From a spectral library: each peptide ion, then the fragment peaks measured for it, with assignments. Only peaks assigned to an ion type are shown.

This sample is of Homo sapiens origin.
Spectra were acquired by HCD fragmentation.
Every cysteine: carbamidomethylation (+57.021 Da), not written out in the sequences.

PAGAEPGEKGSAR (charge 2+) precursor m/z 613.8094
129.066[2] = AG internal
141.102[10] = a2
169.097[12] = b2
175.119[3] = y1
200.103[2] = AGA internal
201.088[1] = AE internal
226.119[15] = b3
258.108[3] = GAE internal
269.161[9] = a4
284.124[2] = EPG internal
297.156[19] = b4
329.146[3] = AGAE internal
390.210[5] = y4
398.203[9] = a5
401.215[14] = y8++
408.188[3] = b5-H2O
412.220[1] = PGEK internal
426.198[36] = b5
456.731[3] = y9-H2O++
465.734[2] = y9++
501.254[2] = y10++
518.305[9] = y5
523.253[1] = b6
529.766[21] = y11++
565.284[15] = y12++
604.805[7] = precursor-H2O++
647.345[1] = y6
704.368[5] = y7
709.320[2] = b8
784.396[3] = y8-NH3
801.421[100] = y8
912.456[2] = y9-H2O
930.465[16] = y9
1001.504[4] = y10
1058.523[19] = y11
1129.560[8] = y12
Certainty: secure

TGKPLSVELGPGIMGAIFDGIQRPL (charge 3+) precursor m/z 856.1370
229.154[21] = y2
316.150[13] = SVE internal
385.255[14] = y3
513.311[16] = y4
798.444[46] = y7
812.453[12] = b8
925.531[18] = b9
945.514[100] = y8
982.556[16] = b10
1058.602[39] = y9
1136.624[25] = b12
1186.657[61] = y11
1249.716[15] = b13
1317.698[35] = y12
Certainty: secure

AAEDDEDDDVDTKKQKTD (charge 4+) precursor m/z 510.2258
102.056[83] = immonium E
115.087[78] = a2
134.045[15] = y1
143.082[86] = b2
173.092[38] = y3-H2O++
201.087[38] = AE internal
217.082[40] = y2-H2O
227.067[15] = ED-H2O internal
231.062[33] = DD internal
245.078[59] = ED internal
272.123[17] = b3
342.093[34] = EDD-H2O internal
360.104[21] = EDD internal
424.746[40] = y7++
482.262[62] = y8++
502.177[52] = b5
531.797[76] = y9++
589.305[97] = y10++
637.813[35] = y11-H2O++
646.820[100] = y11++
695.328[40] = y12-H2O++
704.333[99] = y12++
759.849[16] = y13-H2O++
768.857[19] = y13++
826.361[19] = y14++
Certainty: secure

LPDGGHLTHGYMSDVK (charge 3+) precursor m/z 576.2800
110.072[11] = immonium H
129.103[28] = y1-H2O
130.087[14] = y1-NH3
147.113[39] = y1
183.150[15] = a2
213.088[15] = PD internal
246.182[100] = y2
468.717[10] = y8++
538.587[64] = y15+++
579.284[9] = y5
701.332[35] = y13++
741.330[16] = b14++
758.844[37] = y14++
799.365[27] = y7
807.373[45] = y15++
936.423[16] = y8
1037.478[12] = y9
Certainty: secure